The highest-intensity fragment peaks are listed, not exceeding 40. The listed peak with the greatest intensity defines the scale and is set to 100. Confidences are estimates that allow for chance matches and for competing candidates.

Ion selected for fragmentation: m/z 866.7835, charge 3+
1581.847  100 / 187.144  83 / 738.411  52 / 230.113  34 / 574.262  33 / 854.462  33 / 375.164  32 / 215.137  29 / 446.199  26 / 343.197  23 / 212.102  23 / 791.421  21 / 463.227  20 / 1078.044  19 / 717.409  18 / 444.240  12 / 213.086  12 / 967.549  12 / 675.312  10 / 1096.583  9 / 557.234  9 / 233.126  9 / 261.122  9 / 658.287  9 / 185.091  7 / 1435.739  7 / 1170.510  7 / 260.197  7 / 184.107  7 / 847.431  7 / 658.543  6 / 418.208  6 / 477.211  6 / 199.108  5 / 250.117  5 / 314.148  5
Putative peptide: TLQTPYNAQPTSSLEIHTEQVIK (probable)
Mods: none | Calculated mass: 2597.3337 Da | Backbone bonds with an ion: 9 of 22 | From protein: EH domain-containing and endocytosis protein 1 (EDE1, P34216) | Protein positions: 1150-1172 | Residues the ladder does not order: T1-L2, P5-Q9, P10-L14, T18-V21, I22-K23
Matched peaks: 260.197: y2; 717.409: y6; 854.462: y7; 967.549: y8; 1096.583: y9; 1581.847: y14; 791.421: y14++; 1078.044: y19++; 215.137: b2; 343.197: b3; 444.240: b4; 187.144: a2; 199.108: TP internal; 212.102: QT-H2O internal; 230.113: QT internal; 233.126: PY-CO internal; 261.122: PY internal; 375.164: PYN internal; 446.199: PYNA internal

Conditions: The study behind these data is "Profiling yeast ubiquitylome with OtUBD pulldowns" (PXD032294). Sample from Saccharomyces cerevisiae. Conditions of this sample: material: whole cell lysate, affinity pulldown eluate; medium: YPD; time: mid-exponential phase. The peptides come from proteins digested with trypsin. Mass spectrometer: Q Exactive.